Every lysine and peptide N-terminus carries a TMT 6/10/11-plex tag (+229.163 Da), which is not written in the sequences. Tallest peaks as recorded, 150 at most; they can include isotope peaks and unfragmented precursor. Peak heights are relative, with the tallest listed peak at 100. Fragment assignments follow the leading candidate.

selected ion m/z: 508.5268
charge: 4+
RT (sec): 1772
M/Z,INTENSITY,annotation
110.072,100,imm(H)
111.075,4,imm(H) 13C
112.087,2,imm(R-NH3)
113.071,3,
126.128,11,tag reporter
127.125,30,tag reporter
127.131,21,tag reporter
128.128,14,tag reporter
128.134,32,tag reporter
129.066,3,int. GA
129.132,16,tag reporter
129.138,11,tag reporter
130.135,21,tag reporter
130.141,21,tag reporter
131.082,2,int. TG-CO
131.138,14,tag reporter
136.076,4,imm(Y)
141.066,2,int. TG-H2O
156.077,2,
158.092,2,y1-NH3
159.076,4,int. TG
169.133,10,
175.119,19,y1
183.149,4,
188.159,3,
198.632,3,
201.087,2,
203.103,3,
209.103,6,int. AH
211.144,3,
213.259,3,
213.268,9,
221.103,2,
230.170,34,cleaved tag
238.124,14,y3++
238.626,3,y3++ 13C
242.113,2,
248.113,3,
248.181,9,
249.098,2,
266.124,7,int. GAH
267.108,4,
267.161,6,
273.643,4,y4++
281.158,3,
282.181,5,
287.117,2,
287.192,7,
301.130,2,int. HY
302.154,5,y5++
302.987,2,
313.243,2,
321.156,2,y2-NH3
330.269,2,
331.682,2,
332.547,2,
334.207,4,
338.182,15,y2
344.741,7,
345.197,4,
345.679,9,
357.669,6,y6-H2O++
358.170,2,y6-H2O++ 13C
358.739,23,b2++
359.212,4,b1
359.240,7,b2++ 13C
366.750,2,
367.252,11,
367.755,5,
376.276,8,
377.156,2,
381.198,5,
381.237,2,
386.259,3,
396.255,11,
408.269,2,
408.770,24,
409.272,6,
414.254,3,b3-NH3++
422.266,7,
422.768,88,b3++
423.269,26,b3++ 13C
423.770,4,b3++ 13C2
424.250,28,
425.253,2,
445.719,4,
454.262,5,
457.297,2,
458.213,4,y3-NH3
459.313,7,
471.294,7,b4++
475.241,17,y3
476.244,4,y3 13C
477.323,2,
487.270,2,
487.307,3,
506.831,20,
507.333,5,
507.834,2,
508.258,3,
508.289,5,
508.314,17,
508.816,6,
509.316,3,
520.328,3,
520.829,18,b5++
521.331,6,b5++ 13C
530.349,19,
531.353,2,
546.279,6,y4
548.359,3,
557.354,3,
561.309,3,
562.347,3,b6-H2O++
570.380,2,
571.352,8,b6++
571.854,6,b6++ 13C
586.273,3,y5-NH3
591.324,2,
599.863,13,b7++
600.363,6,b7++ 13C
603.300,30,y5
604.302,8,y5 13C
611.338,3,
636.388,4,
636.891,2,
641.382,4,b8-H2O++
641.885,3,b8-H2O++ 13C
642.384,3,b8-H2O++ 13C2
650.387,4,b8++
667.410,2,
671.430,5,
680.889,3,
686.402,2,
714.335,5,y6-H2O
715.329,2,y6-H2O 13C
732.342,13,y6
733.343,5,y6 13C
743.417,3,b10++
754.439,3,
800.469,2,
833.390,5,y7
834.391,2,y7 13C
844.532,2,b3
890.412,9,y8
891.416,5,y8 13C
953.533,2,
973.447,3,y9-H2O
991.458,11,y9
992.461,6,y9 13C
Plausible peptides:
1) EKQPVTGTEGAHYR (0.99)
Modifications: only the fixed ones; Chemical formula: C83[13C]8H145N23[15N]2O27; Calculated mass: 2030.0951 Da; Precursor mass error: -8.4 ppm; Intensity explained: 67%; Backbone bonds with an ion: 13 of 13; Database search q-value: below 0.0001; From protein: LIM and cysteine-rich domains protein 1 (LMCD1, A0A9L0SPP5); Residues: 163-176; Species: Equus caballus; Precursor neutral mass: 2030.078 Da

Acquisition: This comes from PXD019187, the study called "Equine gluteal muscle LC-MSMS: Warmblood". The sample material stems from Equus caballus. Sample details: strain: Warmblood; material: gluteus medius muscle; mixed groups: myofibrillar myopathy and control horses in one TMT10 set; extract: RIPA buffer protein extract, tryptic peptides. The protease used was trypsin. The experiment used Q Exactive HF as its mass spectrometer.